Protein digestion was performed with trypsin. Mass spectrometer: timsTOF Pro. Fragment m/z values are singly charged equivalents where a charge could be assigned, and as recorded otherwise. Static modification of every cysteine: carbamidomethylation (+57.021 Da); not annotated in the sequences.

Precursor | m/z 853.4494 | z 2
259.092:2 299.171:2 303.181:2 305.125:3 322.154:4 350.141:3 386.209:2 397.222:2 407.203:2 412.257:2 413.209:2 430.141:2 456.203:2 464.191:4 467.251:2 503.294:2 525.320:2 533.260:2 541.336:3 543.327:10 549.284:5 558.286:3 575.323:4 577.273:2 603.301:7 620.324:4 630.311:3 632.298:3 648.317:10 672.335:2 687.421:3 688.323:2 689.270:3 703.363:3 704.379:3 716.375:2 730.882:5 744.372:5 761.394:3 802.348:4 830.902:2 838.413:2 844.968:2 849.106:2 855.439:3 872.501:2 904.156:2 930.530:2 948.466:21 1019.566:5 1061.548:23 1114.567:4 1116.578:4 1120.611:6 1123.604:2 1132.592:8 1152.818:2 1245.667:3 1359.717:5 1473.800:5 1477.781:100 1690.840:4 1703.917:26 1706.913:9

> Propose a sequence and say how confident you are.
DLPPYTFANLASLQR
Chance of being right: 0.99

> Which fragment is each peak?
m/z 303.181: y2
m/z 503.294: y4
m/z 687.421: y6
m/z 872.501: y8
m/z 1019.566: y9
m/z 1120.611: y10
m/z 1477.781: y13
m/z 730.882: y13-NH3++
m/z 1114.567: b10-H2O
m/z 299.171: int ANL

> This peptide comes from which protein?
Transforming growth factor beta activator LRRC32 (LRRC32, Q14392), residues 400 to 414.

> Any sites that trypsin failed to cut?
The peptide contains none.

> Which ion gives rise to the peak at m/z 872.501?
m/z: 872.501 | Ion: y8 | Description: the last 8 residues (ANLASLQR), charge 1+

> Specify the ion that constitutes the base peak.
Identity of m/z 1477.781: y13 - the last 13 residues (PPYTFANLASLQR), charge 1+.